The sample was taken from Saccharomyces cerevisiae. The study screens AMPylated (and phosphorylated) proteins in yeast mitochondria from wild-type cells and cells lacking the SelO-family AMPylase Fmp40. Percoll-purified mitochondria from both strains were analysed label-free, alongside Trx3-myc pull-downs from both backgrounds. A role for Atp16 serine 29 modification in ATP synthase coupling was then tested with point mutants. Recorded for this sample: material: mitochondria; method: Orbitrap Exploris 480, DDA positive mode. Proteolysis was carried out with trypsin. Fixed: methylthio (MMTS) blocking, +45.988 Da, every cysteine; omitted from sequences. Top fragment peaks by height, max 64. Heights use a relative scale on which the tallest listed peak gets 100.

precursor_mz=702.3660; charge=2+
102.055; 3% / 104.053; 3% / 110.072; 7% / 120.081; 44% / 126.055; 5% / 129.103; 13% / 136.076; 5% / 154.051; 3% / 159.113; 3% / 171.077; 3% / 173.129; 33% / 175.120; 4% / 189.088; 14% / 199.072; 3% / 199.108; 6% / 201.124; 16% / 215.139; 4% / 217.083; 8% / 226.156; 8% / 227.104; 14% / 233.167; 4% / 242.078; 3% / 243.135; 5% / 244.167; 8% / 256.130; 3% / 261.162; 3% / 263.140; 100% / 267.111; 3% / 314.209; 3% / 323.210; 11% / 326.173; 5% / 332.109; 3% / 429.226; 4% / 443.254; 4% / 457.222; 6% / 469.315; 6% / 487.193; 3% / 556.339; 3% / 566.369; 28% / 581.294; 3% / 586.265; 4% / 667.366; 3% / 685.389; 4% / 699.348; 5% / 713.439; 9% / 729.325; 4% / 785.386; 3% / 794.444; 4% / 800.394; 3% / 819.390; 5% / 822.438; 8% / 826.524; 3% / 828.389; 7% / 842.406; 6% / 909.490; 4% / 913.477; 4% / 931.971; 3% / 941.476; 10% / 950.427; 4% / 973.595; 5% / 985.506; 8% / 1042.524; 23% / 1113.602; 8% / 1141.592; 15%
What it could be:
- SIIELEHYGVPF: firm
Calculated monoisotopic mass: 1402.7133 Da | Mass error: +3.0 ppm | Bonds covered: 8 of 11 | Protein match: Succinate dehydrogenase [ubiquinone] flavoprotein subunit, mitochondrial (SDH1, Q00711) | Species: Saccharomyces cerevisiae | Specificity: one end was not made by the enzyme | Order not fixed by the main ion series: S1-I2, E6-H7, P11-F12
Interpreted peaks: immonium E 102.055, immonium H 110.072, immonium F 120.081, immonium Y 136.076, a2 173.129, b2 201.124, int(IE-CO) 215.139, int(IE) 243.135, y2 263.140, int(EH) 267.111, b3 314.209, b4 443.254, int(HYGV) 457.222, int(EHYG) 487.193, b5 556.339, b6-H2O 667.366, a7 794.444, b7 822.438, b8 985.506, b9 1042.524, a10 1113.602, b10 1141.592